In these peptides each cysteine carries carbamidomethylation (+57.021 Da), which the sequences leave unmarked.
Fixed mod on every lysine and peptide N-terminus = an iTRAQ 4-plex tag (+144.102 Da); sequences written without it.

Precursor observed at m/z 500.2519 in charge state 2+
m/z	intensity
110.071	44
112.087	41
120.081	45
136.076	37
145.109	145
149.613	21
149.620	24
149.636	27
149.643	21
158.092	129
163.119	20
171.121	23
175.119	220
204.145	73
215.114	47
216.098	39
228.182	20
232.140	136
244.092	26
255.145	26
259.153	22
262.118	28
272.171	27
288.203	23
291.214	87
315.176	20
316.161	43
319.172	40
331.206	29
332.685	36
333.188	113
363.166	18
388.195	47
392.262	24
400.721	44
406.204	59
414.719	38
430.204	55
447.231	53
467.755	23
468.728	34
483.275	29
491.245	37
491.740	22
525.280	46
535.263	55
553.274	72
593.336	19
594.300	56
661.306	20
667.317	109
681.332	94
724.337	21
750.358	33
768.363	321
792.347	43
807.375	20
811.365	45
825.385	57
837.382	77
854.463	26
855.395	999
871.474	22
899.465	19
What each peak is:
| m/z | ion |
|---|---|
| 768.363 | b6 |
| 175.119 | y1 |
| 145.109 | cleaved tag |
| 232.140 | b1 |
| 158.092 | y1-NH3 |
| 333.188 | y3 |
| 667.317 | b5 |
| 681.332 | y6 |
| 204.145 | a1 |
| 553.274 | b4 |
| 406.204 | b3 |
| 825.385 | b7 |
| 594.300 | y5 |
| 535.263 | b4-H2O |
| 430.204 | y4-NH3 |
| 447.231 | y4 |
| 388.195 | b3-H2O |
| 215.114 | y2-NH3 |
| 525.280 | a4 |
| 120.081 | immonium F |
| 316.161 | y3-NH3 |
| 112.087 | immonium R-NH3 |
| 319.172 | b2 |
| 216.098 | int(NT) |
| 491.245 | precursor-H2O++ |
| 750.358 | b6-H2O |
| 262.118 | int(FN) |
| 491.740 | precursor-NH3++ |
| 807.375 | b7-H2O |
| 315.176 | y3-H2O |
| 363.166 | int(FNT) |
Candidates:
- SSSFNTGR 99%
Modified residues: only the fixed ones; Elemental formula: C38[13C]3H66N13[15N]O15; Monoisotopic mass: 998.4903 Da; Precursor error: -1.1 ppm; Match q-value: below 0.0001; Protein match: GDP-mannose 4,6 dehydratase (Gmds, Q8K0C9); Protein positions: 57-64; Organism: Mus musculus; Residues the ladder does not order: none

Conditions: Sampled organism(s): Mus musculus. The sample: material: sperm; itraq mix: Cmtm4 knockout and wild type. Digestion protease: trypsin. The mass spectrometer was Q Exactive.